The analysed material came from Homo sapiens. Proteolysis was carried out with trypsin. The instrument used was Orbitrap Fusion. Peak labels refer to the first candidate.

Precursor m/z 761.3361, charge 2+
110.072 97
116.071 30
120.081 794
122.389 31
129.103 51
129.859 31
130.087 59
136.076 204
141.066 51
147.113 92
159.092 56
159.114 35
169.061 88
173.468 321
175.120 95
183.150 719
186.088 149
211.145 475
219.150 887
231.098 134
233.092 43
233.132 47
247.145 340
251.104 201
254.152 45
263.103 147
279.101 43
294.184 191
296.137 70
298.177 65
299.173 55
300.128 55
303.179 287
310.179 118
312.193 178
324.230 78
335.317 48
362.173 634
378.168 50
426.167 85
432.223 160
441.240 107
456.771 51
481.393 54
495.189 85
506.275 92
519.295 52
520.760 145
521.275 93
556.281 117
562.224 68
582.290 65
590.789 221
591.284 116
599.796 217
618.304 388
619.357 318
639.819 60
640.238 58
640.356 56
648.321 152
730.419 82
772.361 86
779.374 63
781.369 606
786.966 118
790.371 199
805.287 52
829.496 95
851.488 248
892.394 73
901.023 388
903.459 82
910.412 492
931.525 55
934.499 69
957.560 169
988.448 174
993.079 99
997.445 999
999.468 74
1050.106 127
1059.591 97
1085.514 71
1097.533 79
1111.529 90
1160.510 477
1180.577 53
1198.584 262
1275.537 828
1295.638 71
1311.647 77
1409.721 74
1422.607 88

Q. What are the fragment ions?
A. 175.120: y1 +R, 303.179: y3 +GA, 432.223: y4 +E, 618.304: y5 +W, 781.369: y6 +Y, 910.412: y7 +E, 997.445: y8 +S, 1160.510: y9 +Y, 1275.537: y10 +D, 1422.607: y11 +F, 247.145: b2 +VF, 362.173: b3 +D, 892.394: y7-H2O, 219.150: a2, 233.092: internal YS-H2O, 251.104: internal YS, 263.103: internal FD, 279.101: internal DY, 426.167: internal FDY, 120.081: Imm-F, 136.076: Imm-Y, 159.092: Imm-W

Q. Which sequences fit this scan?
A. VFDYSEYWEGAR - 99%

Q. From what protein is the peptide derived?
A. Pyruvate carboxylase, mitochondrial (PC, P11498), residues 831 to 842.